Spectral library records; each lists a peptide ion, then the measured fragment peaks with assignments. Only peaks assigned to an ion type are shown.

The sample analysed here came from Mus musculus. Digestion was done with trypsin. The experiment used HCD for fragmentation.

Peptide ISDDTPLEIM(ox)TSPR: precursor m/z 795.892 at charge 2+
173.129[118] = a2
175.119[67] = y1
183.150[65] = internal PL-CO
201.124[223] = b2
203.067[82] = internal SD
211.145[66] = internal PL
217.082[57] = internal DT
231.062[23] = internal DD
272.172[61] = y2
298.140[34] = b3-H2O
314.099[29] = internal DDT-H2O
316.151[53] = b3
318.093[106] = internal SDD
332.110[71] = internal DDT
340.187[61] = internal PLE
359.204[57] = y3
419.141[173] = internal SDDT
431.177[99] = b4
460.253[68] = y4
498.280[46] = y9-CH4SO++
504.231[59] = a5
514.216[76] = b5-H2O
521.274[23] = y9-H2O++
530.280[293] = y9++
532.226[132] = b5
543.290[79] = y5-CH4SO
571.797[48] = y10-H2O++
607.287[158] = y5
656.373[73] = y6-CH4SO
720.373[188] = y6
785.416[67] = y7-CH4SO
849.413[235] = y7
871.405[26] = b8
898.502[31] = y8-CH4SO
962.497[104] = y8
995.553[593] = y9-CH4SO
1059.551[1000] = y9
1096.599[34] = y10-CH4SO
1160.601[114] = y10
1275.626[64] = y11
1326.653[24] = y12-CH4SO
1390.654[72] = y12
1413.682[30] = y13-CH4SO
1477.683[23] = y13
Confidence: 0.99